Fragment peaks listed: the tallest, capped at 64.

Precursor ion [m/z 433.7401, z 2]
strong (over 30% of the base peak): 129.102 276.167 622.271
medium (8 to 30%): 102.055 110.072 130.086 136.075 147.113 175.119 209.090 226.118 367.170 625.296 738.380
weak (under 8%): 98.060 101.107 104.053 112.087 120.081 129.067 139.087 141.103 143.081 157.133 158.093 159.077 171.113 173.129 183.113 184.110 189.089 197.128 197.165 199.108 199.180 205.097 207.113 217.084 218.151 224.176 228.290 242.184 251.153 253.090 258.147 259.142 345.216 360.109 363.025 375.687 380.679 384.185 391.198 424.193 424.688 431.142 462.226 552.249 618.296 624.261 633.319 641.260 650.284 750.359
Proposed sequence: KLYADTR, 99%
Formula: C38H63N11O12
Theoretical neutral mass: 865.4658 Da
Mass error: -0.1 ppm
Cleavages seen: 6 of 6
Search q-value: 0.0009
From protein: Lamin Dm0 (101743323, A0A8R1WPW6)
Protein positions: 203-209
Organism: Bombyx mori
Order taken from the database: none
Annotation: 175.119 = y(1), 276.167 = y(2), 391.198 = y(3), 462.226 = y(4), 625.296 = y(5), 738.380 = y(6), 242.184 = b(2), 158.093 = y(1)-NH3, 259.142 = y(2)-NH3, 224.176 = b(2)-H2O, 101.107 = a(1), 112.087 = imm R-NH3, 136.075 = imm Y

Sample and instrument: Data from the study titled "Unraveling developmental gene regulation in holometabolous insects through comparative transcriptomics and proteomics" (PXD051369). This sample is of Bombyx mori origin. Recorded for this sample: material: whole animal; time: egg, freshly laid (white); stage: egg. Digestion enzyme: trypsin. Fragmentation was carried out by HCD, with Orbitrap Exploris 480 as the instrument.